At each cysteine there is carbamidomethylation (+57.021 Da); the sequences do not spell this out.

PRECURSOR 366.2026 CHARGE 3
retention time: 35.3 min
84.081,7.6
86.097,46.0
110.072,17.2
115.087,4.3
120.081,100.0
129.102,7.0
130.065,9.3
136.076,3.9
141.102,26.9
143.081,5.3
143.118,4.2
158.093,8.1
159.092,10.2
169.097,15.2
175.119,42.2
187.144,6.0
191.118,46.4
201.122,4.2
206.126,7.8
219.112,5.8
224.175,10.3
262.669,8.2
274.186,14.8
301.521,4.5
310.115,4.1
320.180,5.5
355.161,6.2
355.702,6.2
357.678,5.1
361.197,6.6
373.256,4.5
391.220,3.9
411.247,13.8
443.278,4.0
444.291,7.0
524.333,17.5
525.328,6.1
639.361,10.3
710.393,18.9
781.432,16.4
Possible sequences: {"AFPAADIHVR": "very strong, 99%"}
Elemental formula: C50H77N15O13
Precursor error: +3.1 ppm
Share of listed intensity explained: 81%
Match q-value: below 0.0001
Taxon: Streptomyces peucetius
Precursor neutral mass: 1095.586 Da
Residues whose order the peaks leave open: A1-F2
Matched peaks: 120.081: F immonium | 191.118: a_2 | 86.097: L/I immonium | 175.119: y_1 | 141.102: int. PA-28 | 710.393: y_6 | 524.333: y_4 | 110.072: H immonium | 781.432: y_7 | 169.097: int. PA | 274.186: y_2 | 411.247: y_3 | 639.361: y_5 | 262.669: y_4(2+) | 158.093: y_1-17 | 206.126: y_3(2+) | 355.161: int. PAAD | 355.702: y_6(2+) | 219.112: b_2 | 320.180: y_5(2+) | 143.081: int. AA | 115.087: int. AA-28 | 391.220: y_7(2+)

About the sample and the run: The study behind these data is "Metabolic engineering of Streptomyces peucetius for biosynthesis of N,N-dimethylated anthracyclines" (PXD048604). Taxonomy: Streptomyces peucetius subsp. caesius. The proteins underwent trypsin digestion. Fragmentation by HCD; spectra measured on Q Exactive HF.